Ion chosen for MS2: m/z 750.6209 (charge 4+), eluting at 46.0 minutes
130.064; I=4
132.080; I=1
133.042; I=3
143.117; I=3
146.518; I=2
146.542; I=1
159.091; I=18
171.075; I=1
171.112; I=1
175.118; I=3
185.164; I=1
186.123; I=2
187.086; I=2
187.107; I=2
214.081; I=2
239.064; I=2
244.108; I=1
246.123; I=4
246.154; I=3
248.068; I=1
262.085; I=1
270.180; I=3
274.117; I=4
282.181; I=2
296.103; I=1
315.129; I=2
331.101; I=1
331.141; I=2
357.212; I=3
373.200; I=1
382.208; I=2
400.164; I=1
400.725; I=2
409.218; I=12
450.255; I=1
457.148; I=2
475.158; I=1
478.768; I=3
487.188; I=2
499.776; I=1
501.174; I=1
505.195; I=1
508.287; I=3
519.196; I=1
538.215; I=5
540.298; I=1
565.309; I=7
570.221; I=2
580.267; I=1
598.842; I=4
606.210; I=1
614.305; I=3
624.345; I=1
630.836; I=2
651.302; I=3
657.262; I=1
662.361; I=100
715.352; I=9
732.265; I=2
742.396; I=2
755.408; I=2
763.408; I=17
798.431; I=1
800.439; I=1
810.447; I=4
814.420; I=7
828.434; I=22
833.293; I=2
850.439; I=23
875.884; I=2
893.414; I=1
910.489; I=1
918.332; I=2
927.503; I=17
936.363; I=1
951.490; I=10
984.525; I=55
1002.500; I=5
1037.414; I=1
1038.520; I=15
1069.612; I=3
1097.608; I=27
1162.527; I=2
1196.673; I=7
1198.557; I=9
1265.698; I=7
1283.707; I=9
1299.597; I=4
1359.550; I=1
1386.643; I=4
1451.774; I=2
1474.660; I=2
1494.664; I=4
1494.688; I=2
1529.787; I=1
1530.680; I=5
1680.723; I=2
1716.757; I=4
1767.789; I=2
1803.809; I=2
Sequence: K[Carbamidomethyl]NGAWTLVGIVSWGSSTC[Carbamidomethyl]STSTPGVYAR (uncertain, 50%); else [Carbamidomethyl]-KNGAWTLVGIVSWGSSTC[Carbamidomethyl]STSTPGVYAR (outside chance, 35%)
Positional isomers that this scan does not fully resolve.
Measured neutral mass: 2998.454 Da
Labelled peaks, assuming the first:
175.118	y1 +R
246.154	y2 +A
409.218	y3 +Y
508.287	y4 +V
565.309	y5 +G
662.361	y6 +P
763.408	y7 +T
382.208	y7++
850.439	y8 +S
951.490	y9 +T
1038.520	y10 +S
1198.557	y11 +C[Carbamidomethyl]
1299.597	y12 +T
1530.680	y15 +GSS
1716.757	y16 +W
1803.809	y17 +S
614.305	b5
715.352	b6 +T
828.434	b7 +L
927.503	b8 +V
984.525	b9 +G
1097.608	b10 +I
1196.673	b11 +V
598.842	b11++
1283.707	b12 +S
373.200	y7-H2O++
540.298	b10-H2O++
1265.698	b12-H2O
1451.774	b13-H2O
800.439	a7
1069.612	a10
143.117	int GI-CO
171.112	int GI
187.107	int VS
244.108	int WG
246.123	int SW-CO
248.068	int C[Carbamidomethyl]S
262.085	int TC[Carbamidomethyl]
270.180	int LVG
274.117	int SW
331.141	int SWG
357.212	int GIVS
133.042	imm(C(cam))
159.091	imm(W)

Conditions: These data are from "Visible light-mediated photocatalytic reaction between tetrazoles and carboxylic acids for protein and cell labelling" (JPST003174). The digestion used trypsin. Fragmented by HCD.